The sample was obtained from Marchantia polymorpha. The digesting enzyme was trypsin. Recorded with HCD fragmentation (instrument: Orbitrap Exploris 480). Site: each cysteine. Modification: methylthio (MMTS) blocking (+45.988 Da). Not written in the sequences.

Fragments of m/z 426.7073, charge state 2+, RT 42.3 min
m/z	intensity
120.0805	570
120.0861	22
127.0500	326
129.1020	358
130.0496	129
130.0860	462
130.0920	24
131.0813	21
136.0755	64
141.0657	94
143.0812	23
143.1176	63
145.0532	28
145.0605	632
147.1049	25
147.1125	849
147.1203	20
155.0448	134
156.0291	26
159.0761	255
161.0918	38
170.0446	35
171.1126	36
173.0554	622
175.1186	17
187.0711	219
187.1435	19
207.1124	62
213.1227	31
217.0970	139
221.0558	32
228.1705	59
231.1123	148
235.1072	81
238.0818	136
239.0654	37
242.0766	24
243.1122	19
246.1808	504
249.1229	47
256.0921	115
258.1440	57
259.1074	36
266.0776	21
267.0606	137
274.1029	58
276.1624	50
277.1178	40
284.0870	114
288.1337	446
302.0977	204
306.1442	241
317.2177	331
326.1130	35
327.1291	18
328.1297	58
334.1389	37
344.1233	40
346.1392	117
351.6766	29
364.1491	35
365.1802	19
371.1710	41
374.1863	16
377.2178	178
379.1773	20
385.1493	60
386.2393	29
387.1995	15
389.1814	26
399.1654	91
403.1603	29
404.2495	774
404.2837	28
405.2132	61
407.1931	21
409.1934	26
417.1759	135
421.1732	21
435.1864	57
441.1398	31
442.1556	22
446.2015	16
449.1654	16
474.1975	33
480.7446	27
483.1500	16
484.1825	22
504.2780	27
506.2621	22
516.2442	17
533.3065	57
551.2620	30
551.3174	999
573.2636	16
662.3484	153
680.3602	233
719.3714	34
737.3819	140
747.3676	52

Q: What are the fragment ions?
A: 147.1125 is y1, 246.1808 is y2, 317.2177 is y3, 404.2495 is y4, 551.3174 is y5, 276.1624 is y5^2, 680.3602 is y6, 737.3819 is y7, 173.0554 is b2, 302.0977 is b3, 449.1654 is b4, 129.1020 is y1-H2O, 130.0860 is y1-NH3, 228.1705 is y2-H2O, 386.2393 is y4-H2O, 533.3065 is y5-H2O, 662.3484 is y6-H2O, 719.3714 is y7-H2O, 155.0448 is b2-H2O, 284.0870 is b3-H2O, 145.0605 is a2, 274.1029 is a3, 421.1732 is a4, 131.0813 is internal SA-CO, 141.0657 is internal SA-H2O, 143.1176 is internal AV-CO, 159.0761 is internal SA, 171.1126 is internal AV, 187.0711 is internal GE, 207.1124 is internal FS-CO, 217.0970 is internal FS-H2O, 235.1072 is internal FS, 249.1229 is internal EF-CO, 258.1440 is internal SAV, 259.1074 is internal EF-H2O, 277.1178 is internal EF, 288.1337 is internal FSA-H2O, 306.1442 is internal FSA, 334.1389 is internal GEF, 346.1392 is internal EFS-H2O, 364.1491 is internal EFS, 405.2132 is internal FSAV, 435.1864 is internal EFSA, 120.0805 is immonium F

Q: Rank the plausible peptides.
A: DGEFSAVK
Match confidence: 99%

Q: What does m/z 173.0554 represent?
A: You are looking at b2 at m/z 173.0554, which corresponds to the first 2 residues (DG), charge 1+.